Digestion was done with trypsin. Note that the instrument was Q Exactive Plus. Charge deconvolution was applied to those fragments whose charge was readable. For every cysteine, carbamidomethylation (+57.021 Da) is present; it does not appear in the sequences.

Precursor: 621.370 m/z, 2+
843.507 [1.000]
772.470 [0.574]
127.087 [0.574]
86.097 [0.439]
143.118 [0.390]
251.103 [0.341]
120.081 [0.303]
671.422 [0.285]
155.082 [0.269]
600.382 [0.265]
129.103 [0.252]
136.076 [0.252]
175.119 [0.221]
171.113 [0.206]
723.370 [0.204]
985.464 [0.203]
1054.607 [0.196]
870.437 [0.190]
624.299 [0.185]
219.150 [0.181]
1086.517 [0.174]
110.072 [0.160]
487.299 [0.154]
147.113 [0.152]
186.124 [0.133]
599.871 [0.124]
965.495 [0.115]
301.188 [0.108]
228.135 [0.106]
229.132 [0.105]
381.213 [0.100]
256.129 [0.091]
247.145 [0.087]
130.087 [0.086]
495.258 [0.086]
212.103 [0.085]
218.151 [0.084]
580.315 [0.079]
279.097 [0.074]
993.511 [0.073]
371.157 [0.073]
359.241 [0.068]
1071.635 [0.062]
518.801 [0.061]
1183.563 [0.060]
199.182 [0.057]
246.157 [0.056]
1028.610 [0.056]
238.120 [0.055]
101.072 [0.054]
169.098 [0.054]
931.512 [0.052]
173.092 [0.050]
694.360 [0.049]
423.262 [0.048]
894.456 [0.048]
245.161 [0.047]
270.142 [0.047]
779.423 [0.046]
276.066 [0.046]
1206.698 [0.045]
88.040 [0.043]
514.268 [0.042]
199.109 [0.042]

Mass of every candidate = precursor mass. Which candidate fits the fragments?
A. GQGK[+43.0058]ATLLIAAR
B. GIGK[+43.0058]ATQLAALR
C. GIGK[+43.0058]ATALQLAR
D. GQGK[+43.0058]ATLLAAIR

Option C. How many b and y ions match? 2 for A, 8 for B, 11 for C and 2 for D.

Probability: 0.90
Ions assigned: 86.097 is L/I immonium; 101.072 is Q immonium; 143.118 is a2; 155.082 is internal AT-H2O; 171.113 is b2; 173.092 is internal AT; 175.119 is y1; 228.135 is b3; 229.132 is y2-NH3; 246.157 is y2; 359.241 is y3; 487.299 is y4; 600.382 is y5; 671.422 is y6; 772.470 is y7; 843.507 is y8; 1054.607 is y10-NH3; 1071.635 is y10